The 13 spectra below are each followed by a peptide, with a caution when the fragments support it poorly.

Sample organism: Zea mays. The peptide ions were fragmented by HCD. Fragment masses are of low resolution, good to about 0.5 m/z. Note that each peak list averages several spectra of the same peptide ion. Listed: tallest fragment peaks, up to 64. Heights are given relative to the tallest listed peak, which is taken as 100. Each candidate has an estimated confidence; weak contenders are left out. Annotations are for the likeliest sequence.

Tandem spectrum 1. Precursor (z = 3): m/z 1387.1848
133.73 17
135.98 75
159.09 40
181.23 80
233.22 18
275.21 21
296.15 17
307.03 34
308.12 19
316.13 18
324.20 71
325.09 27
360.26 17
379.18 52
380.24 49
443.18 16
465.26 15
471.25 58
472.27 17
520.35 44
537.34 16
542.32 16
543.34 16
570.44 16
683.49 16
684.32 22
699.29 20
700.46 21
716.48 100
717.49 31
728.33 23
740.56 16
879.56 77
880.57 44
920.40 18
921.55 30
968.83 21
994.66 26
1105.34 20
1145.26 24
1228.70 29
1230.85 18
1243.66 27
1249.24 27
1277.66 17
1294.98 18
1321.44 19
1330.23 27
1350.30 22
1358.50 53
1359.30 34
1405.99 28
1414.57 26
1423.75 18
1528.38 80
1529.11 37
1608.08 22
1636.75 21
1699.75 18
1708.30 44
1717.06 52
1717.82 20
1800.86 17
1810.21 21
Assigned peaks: 181.23 = y3^2, 1636.75 = y13, 1330.23 = y21^2, 1358.50 = y22^2, 1528.38 = y25^2, 1608.08 = y26^2, 1717.06 = y28^2, 1230.85 = y30^3, 324.20 = b2, 471.25 = b3, 542.32 = b4, 728.33 = b5, 1105.34 = b8, 1800.86 = y29-H2O^2, 296.15 = a2, 443.18 = a3, 700.46 = y6-NH3 or a5, 135.98 = Imm-Y, 159.09 = Imm-W, 472.27 = b3+i
Potential peptides: {"YC(cam)FAWGC(cam)C(cam)PLEGATC(cam)C(cam)DDHYSC(cam)C(cam)PHDYPVC(cam)N(deam)VK": 0.90}
Calculated monoisotopic mass: 4158.5327 Da

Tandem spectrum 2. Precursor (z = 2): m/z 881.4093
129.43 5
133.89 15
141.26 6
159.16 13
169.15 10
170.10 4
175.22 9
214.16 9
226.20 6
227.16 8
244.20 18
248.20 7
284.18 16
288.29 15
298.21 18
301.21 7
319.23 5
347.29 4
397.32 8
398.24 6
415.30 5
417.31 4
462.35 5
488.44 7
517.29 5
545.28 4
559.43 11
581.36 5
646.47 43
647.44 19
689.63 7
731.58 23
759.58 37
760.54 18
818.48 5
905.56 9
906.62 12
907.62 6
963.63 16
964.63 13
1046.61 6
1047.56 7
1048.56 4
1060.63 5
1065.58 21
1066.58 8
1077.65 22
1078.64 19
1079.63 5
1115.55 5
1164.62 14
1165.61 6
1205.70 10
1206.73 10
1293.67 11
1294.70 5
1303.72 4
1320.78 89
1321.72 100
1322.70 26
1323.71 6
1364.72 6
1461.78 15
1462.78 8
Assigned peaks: 248.20 = y2, 347.29 = y3, 462.35 = y4, 689.63 = y6, 818.48 = y7, 905.56 = y8, 1065.58 = y9, 1164.62 = y10, 1293.67 = y11, 1364.72 = y12, 1461.78 = y13, 731.58 = y13^2, 301.21 = b2, 1047.56 = y9-H2O, 284.18 = b2-NH3, 581.36 = b5-NH3, 1066.58 = y9+i, 1165.61 = y10+i, 1294.70 = y11+i, 1462.78 = y13+i
Potential peptides: {"WNPAEVC(cam)SENLDVTK": 0.99}
Calculated monoisotopic mass: 1760.8039 Da

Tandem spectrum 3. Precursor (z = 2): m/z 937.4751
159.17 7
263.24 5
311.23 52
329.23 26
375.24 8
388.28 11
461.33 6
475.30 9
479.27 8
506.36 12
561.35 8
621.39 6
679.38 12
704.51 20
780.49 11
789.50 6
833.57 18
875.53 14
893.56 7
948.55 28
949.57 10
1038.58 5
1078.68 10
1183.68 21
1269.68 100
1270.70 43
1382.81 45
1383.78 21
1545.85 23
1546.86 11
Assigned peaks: 704.51 = y6, 833.57 = y7, 948.55 = y8, 1269.68 = y11, 1382.81 = y12, 1545.85 = y13, 329.23 = b3, 1078.68 = y9-NH3, 311.23 = b3-H2O, 475.30 = b4-NH3, 949.57 = y8+i, 1270.70 = y11+i, 1383.78 = y12+i, 1546.86 = y13+i
Potential peptides: {"VTQYLSSFDEITITEK": 0.90}
Calculated monoisotopic mass: 1872.9357 Da

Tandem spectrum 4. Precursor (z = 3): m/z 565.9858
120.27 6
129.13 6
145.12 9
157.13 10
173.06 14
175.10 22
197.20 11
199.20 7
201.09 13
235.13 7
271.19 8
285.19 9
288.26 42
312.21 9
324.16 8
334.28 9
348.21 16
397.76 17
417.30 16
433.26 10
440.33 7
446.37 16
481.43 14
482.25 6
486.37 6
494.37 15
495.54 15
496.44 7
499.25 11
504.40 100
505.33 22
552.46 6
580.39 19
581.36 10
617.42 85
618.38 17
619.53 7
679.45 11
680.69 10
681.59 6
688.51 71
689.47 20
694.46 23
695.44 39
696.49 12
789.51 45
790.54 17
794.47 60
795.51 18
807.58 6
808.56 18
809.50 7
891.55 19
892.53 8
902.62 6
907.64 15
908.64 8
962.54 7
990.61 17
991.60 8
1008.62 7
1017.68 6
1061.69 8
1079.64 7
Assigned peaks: 175.10 = y1, 288.26 = y2, 417.30 = y3, 504.40 = y4, 617.42 = y5, 688.51 = y6, 789.51 = y7, 902.62 = y8, 1017.68 = y9, 197.20 = b2, 433.26 = b4, 580.39 = b5, 679.45 = b6, 794.47 = b7, 397.76 = b7^2, 907.64 = b8, 1008.62 = b9, 1079.64 = b10, 157.13 = y1-H2O, 271.19 = y2-NH3, 486.37 = y4-H2O, 990.61 = b9-H2O, 552.46 = a5, 120.27 = Imm-F, 505.33 = y4+i, 618.38 = y5+i, 689.47 = y6+i, 790.54 = y7+i, 795.51 = b7+i, 908.64 = b8+i, 991.60 = b9-H2O+i
Potential peptides: {"VPVHFVDITALSELR": 0.99}
Calculated monoisotopic mass: 1694.9356 Da

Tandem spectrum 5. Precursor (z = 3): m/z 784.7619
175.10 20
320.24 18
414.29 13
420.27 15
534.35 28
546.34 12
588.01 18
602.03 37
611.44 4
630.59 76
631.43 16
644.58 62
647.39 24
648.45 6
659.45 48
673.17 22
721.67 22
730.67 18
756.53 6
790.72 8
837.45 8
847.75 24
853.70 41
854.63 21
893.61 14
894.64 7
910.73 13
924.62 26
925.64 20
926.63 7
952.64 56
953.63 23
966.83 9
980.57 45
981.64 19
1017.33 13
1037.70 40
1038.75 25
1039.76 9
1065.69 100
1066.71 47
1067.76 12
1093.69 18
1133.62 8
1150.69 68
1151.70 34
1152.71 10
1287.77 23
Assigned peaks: 420.27 = y4, 534.35 = y5, 647.39 = y6, 893.61 = y8, 980.57 = y9, 1093.69 = y10, 1150.69 = y11, 1287.77 = y12, 644.58 = y12^2, 847.75 = y16^2, 1017.33 = y19^2, 320.24 = b2, 546.34 = b4, 659.45 = b5, 756.53 = b6, 952.64 = b8, 1065.69 = b9, 602.03 = b10^2, 630.59 = b11^2, 853.70 = b15^2, 1133.62 = y11-NH3, 721.67 = b13-H2O^2, 924.62 = a8, 1037.70 = a9, 730.67 = b13^2 or y20^3, 648.45 = y6+i, 894.64 = y8+i, 953.63 = b8+i, 981.64 = y9+i, 1066.71 = b9+i, 1151.70 = y11+i
Potential peptides: {"YRPELPPVLHGISFVINGSEK": 0.99}
Calculated monoisotopic mass: 2351.2638 Da

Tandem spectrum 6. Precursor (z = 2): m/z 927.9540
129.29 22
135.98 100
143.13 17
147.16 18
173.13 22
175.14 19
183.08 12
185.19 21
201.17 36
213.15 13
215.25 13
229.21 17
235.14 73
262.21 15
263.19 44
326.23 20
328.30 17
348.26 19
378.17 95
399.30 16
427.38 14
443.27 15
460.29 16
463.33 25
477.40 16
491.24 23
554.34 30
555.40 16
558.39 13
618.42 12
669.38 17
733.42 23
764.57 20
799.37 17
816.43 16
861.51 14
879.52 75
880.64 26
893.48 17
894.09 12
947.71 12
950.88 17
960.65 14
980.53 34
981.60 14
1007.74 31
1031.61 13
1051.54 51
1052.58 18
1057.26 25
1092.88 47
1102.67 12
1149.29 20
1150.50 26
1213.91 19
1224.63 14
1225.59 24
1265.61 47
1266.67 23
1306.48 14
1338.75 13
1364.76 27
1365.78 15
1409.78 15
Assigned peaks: 147.16 = y1, 262.21 = y2, 554.34 = y4, 669.38 = y5, 879.52 = y7, 980.53 = y8, 1051.54 = y9, 1150.50 = y10, 1265.61 = y11, 1364.76 = y12, 263.19 = b2, 378.17 = b3, 491.24 = b4, 861.51 = y7-H2O, 235.14 = a2, 463.33 = a4, 880.64 = y7+i, 981.60 = y8+i, 1052.58 = y9+i, 1266.67 = y11+i, 1365.78 = y12+i
Potential peptides: {"YVDIVDVATPLDYEDK": 0.99}
Calculated monoisotopic mass: 1853.8935 Da

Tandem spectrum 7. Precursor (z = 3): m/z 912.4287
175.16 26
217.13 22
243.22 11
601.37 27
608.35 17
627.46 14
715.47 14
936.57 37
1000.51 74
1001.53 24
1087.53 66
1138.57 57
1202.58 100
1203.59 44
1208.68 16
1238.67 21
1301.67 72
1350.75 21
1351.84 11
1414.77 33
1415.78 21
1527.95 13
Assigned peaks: 175.16 = y1, 1000.51 = y8, 1087.53 = y9, 1202.58 = y10, 1301.67 = y11, 1414.77 = y12, 1527.95 = y13, 608.35 = b5, 1208.68 = b11, 1001.53 = y8+i, 1203.59 = y10+i, 1415.78 = y12+i
Potential peptides: {"YTDEVLSAAEELLVDSPDTDM(ox)HIR": 0.90}
Calculated monoisotopic mass: 2734.2644 Da

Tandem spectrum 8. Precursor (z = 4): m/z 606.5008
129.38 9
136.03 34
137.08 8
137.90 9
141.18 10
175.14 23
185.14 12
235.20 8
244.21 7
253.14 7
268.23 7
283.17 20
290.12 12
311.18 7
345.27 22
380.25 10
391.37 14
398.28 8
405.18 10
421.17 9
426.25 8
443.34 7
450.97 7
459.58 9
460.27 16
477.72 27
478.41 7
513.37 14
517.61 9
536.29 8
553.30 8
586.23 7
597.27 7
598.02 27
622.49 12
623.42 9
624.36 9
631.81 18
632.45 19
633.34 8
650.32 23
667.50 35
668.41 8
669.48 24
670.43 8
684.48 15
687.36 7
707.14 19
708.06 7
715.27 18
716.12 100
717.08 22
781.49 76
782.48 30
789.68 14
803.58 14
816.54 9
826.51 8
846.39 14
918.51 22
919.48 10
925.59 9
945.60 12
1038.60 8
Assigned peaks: 175.14 = y1, 345.27 = y3, 460.27 = y4, 597.27 = y5, 684.48 = y6, 781.49 = y7, 391.37 = y7^2, 918.51 = y8, 631.81 = y11^2, 667.50 = y12^2, 716.12 = y13^2, 789.68 = y14^2, 311.18 = b2, 426.25 = b3, 586.23 = b4, 715.27 = b5, 443.34 = y4-NH3, 283.17 = a2, 398.28 = a3, 136.03 = Imm-Y, 782.48 = y7+i
Potential peptides: {"YFDC(cam)EMFPANDDHPSHDVAR": 0.99}
Calculated monoisotopic mass: 2421.9743 Da

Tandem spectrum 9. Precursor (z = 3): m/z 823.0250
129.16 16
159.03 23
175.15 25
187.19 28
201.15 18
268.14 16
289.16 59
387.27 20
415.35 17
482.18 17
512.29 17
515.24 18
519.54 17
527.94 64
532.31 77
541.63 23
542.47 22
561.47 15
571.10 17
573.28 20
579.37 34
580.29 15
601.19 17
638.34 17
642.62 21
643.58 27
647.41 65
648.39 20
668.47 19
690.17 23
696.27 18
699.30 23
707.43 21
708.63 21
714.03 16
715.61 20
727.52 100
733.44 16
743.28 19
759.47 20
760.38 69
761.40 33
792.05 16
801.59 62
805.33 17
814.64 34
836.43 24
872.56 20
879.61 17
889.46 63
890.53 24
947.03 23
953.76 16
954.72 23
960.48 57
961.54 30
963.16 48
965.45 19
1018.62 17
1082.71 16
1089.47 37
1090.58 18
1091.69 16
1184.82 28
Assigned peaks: 175.15 = y1, 289.16 = y2, 532.31 = y4, 647.41 = y5, 760.38 = y6, 889.46 = y7, 960.48 = y8, 1089.47 = y9, 963.16 = y16^2, 642.62 = y16^3, 1184.82 = y20^2, 187.19 = b2, 415.35 = b4, 561.47 = b10^2, 690.17 = b12^2, 268.14 = b3-H2O, 759.47 = b7-H2O, 387.27 = a4 or y3-NH3, 515.24 = y4-NH3 or a5, 648.39 = y5+i, 761.40 = y6+i, 890.53 = y7+i, 961.54 = y8+i, 1090.58 = y9+i
Potential peptides: {"VSVEQPHDNDQEEAELDQN(deam)NR": 0.85, "VSVEQPHDNDQEEAELDQNN(deam)R": 0.10, "VSVEQPHDNDQEEAELDQ(deam)NNR": 0.05}
The peaks do not settle the modification site.
Calculated monoisotopic mass: 2466.0531 Da

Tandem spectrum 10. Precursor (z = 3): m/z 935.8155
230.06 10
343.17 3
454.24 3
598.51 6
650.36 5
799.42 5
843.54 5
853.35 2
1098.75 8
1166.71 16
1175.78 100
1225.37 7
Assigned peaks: 650.36 = y12^2, 843.54 = y16^2, 1098.75 = y21^2, 1175.78 = y23^2, 1225.37 = y24^2, 853.35 = b8, 799.42 = y7-NH3, 230.06 = a2, 1166.71 = y11-H2O or y23-H2O^2
Potential peptides: {"WAVVPGWGPVAEAADDAVVVELADGRR": 0.60}

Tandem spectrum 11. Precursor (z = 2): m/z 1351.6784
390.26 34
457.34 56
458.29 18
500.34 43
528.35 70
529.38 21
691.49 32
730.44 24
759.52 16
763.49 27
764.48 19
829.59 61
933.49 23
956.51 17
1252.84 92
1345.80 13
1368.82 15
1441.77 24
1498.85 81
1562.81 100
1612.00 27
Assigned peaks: 390.26 = y4, 691.49 = y7, 933.49 = y9, 1562.81 = y15, 1252.84 = y24^2, 500.34 = b5, 956.51 = b9, 829.59 = y16-H2O^2
Potential peptides: {"VVPGFPPVYAIGPLM(ox)SQQNSVDEGGK": 0.90}
Calculated monoisotopic mass: 2701.3422 Da

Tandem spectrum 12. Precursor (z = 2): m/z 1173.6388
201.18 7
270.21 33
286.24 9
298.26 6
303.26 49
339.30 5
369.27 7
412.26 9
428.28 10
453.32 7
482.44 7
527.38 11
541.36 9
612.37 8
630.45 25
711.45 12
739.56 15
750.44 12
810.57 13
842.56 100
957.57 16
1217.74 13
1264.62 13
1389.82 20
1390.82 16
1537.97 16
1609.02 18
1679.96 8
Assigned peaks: 303.26 = y2, 630.45 = y5, 842.56 = y7, 1217.74 = y10, 270.21 = b3, 482.44 = b5, 739.56 = b8, 810.57 = b9, 286.24 = y2-NH3, 612.37 = y5-H2O, 711.45 = a8, 957.57 = y8 or b10, 1389.82 = y12 or b14
Potential peptides: {"VVAIVDAAAFTALFDPDLVDKR": 0.90}
Calculated monoisotopic mass: 2345.2631 Da

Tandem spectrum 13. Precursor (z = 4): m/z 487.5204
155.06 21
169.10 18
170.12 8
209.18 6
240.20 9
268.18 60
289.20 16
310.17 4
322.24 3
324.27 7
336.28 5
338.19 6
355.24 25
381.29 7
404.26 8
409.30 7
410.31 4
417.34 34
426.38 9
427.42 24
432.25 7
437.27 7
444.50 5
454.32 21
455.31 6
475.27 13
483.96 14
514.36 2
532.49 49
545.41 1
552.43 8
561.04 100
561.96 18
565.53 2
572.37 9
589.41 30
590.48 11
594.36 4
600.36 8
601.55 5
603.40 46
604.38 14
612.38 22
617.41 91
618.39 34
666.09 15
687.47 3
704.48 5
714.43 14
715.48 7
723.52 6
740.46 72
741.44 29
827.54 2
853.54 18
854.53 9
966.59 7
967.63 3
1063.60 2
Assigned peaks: 417.34 = y4, 209.18 = y4^2, 603.40 = y6, 740.46 = y7, 853.54 = y8, 427.42 = y8^2, 966.59 = y9, 483.96 = y9^2, 1063.60 = y10, 561.04 = y11^2, 666.09 = y13^2, 355.24 = b3, 454.32 = b4, 714.43 = b6, 827.54 = b7, 514.36 = y5-H2O, 723.52 = y7-NH3, 426.38 = a4, 589.41 = a5, 532.49 = y10^2 or y5, 617.41 = b5 or y12^2, 455.31 = b4+i, 715.48 = b6+i, 741.44 = y7+i, 854.53 = y8+i, 967.63 = y9+i
Potential peptides: {"WPAVYPIGPLIHADGGRK": 0.99}
Calculated monoisotopic mass: 1946.0527 Da